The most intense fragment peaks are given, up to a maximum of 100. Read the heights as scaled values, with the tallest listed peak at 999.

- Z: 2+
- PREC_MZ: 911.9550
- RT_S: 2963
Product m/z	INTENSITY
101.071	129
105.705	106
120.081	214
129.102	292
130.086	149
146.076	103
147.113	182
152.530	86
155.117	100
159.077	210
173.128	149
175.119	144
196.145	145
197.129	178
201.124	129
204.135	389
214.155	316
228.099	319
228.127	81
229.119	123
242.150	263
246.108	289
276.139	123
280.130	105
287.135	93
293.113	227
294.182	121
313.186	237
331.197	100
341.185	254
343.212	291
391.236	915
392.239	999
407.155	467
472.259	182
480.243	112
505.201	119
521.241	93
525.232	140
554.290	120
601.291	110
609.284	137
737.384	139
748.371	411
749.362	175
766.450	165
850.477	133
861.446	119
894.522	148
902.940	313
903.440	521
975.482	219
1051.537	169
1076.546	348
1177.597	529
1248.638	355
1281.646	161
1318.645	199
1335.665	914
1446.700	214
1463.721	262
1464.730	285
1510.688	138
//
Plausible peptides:
1. QLANDTENSIKEFEGK | 45%
2. QLANDTENSLKEFEGK | 45%
Mass alone cannot separate the I and L versions.
Annotated peaks, taking the likeliest candidate:
ion	m/z
a1	101.07
Imm-F	120.08
y1-H2O	129.10
y1-NH3	130.09
y1	147.11
y2	204.14
a2	214.16
b2	242.15
b3	313.19
y4	480.24
b5-NH3	525.23
y5	609.28
y6	737.38
y7	850.48
parent-H2O++	902.94
parent-NH3++	903.44
y9	1051.54
y11	1281.65
y13	1510.69

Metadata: The sample analysed here came from Saccharomyces cerevisiae. Sample details: material: mitochondria; genotype: wild type; method: Orbitrap Exploris 480, DDA positive mode. The protease here was trypsin. Note that fragmentation was by HCD.